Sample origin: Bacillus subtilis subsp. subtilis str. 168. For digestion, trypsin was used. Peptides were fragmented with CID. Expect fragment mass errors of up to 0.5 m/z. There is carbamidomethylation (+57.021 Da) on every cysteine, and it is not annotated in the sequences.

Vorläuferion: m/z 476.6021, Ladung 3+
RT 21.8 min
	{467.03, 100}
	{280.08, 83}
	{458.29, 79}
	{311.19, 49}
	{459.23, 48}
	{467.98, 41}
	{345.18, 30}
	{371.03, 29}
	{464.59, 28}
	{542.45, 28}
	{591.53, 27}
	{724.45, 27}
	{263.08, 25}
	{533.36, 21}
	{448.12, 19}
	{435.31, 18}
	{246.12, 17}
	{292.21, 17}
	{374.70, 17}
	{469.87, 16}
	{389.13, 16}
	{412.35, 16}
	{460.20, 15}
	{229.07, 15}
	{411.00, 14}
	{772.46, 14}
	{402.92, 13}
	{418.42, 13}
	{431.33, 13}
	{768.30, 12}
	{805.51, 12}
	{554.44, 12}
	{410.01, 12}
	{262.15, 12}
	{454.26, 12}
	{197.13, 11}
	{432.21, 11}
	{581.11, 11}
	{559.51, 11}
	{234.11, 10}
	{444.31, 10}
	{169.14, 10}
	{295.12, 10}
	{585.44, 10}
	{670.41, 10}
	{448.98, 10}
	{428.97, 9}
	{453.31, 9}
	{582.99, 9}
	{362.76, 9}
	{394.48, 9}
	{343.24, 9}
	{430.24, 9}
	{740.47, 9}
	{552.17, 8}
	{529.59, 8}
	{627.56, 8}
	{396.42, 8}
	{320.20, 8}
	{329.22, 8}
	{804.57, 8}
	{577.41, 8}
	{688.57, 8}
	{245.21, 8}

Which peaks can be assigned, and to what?
246.12 → y2
345.18 → y3
458.29 → y4
559.51 → y5
280.08 → y5(2+)
688.57 → y6
554.44 → b6
740.47 → b8
435.31 → b9(2+)
627.56 → b13(2+) or y13-H2O(2+)

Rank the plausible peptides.
RLVGGAGEETIVAR
Confidence: high